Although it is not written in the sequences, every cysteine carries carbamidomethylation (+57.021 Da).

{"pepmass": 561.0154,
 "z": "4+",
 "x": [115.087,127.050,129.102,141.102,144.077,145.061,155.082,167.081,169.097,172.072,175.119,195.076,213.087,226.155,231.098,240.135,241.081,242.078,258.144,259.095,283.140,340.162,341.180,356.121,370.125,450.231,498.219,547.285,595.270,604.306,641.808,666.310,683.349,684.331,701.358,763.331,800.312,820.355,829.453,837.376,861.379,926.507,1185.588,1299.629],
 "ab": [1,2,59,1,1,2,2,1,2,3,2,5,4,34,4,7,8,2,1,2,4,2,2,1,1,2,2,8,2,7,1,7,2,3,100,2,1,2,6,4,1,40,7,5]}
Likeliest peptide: EEEKPANGSNGSDPKPGPSTSR, probability 0.99
Modifications: none
Elemental formula: C90H145N29O38
Calculated monoisotopic mass: 2240.0305 Da
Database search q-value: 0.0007
Source protein: SUMO-activating enzyme subunit (LOC118272617, A0A2H1V9X0)
Protein positions: 549-570
Neutral mass: 2240.032 Da
Order taken from the database: E3-S9, G11-D13, S19-S21
Fragment matches:
- 175.119: y1 +R
- 450.231: y4 +STS
- 547.285: y5 +P
- 604.306: y6 +G
- 701.358: y7 +P
- 829.453: y8 +K
- 926.507: y9 +P
- 1185.588: y12 +GSD
- 1299.629: y13 +N
- 259.095: b2 +EE
- 683.349: y7-H2O
- 641.808: y13-NH3²⁺
- 241.081: b2-H2O
- 370.125: b3-H2O
- 498.219: b4-H2O
- 595.270: b5-H2O
- 666.310: b6-H2O
- 837.376: b8-H2O
- 231.098: a2
- 127.050: internal GS-H2O
- 141.102: internal PA-CO
- 144.077: internal NG-CO
- 145.061: internal GS
- 155.082: internal PG
- 169.097: internal PA
- 172.072: internal NG
- 213.087: internal DP
- 226.155: internal KP
- 240.135: internal EK-H2O
- 258.144: internal EK
- 283.140: internal PAN
- 340.162: internal PANG
- 341.180: internal DPK

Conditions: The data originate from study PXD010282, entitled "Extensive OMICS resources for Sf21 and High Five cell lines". The study's record names Spodoptera frugiperda and Trichoplusia ni. Sample conditions: strain: Sf21; material: cells; extract: tryptic peptides, high pH reversed-phase prefractionated; method: MaxQuant Andromeda peak list, HCD FTMS. The protein sample was treated with trypsin for digestion. Charge deconvolution was applied to those fragments whose charge was readable.